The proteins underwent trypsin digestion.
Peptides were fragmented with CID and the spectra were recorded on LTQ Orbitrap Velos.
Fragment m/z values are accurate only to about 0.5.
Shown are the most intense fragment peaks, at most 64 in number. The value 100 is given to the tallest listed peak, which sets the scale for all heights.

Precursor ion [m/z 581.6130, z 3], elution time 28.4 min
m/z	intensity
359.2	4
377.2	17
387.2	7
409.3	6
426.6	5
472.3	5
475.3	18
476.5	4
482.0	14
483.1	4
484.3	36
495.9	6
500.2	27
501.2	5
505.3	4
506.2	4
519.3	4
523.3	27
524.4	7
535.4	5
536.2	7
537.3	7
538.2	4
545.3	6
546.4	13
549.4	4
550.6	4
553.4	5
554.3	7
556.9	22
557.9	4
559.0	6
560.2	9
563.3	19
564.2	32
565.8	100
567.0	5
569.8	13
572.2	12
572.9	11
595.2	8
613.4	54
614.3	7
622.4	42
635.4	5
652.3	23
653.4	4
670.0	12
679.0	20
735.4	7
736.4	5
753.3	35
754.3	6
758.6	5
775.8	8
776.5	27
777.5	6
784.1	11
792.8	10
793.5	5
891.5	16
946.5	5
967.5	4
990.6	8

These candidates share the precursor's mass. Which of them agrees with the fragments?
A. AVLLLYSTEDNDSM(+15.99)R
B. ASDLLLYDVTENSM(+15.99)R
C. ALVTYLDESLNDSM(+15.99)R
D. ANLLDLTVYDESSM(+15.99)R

Answer B: ASDLLLYDVTENSM(+15.99)R. Looking at matched b and y ions, we get 6 for A, 19 for B, 5 for C and 3 for D.

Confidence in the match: 99%
Assigned peaks:
377.2,y6²⁺
387.2,b4
409.3,y3
475.3,y8-H2O²⁺
484.3,y8²⁺
500.2,b5
501.2,b5 13C
523.3,y4
524.4,y4 13C
546.4,b10²⁺
556.9,y9-H2O²⁺
565.8,y9²⁺
613.4,b6
614.3,b6 13C
622.4,y10²⁺
652.3,y5
653.4,y5 13C
670.0,y11-H2O²⁺
679.0,y11²⁺
753.3,y6
754.3,y6 13C
775.8,b14-H2O²⁺
776.5,b7
777.5,b7 13C
784.1,y13-H2O²⁺
792.8,y13²⁺
891.5,b8
967.5,y8
990.6,b9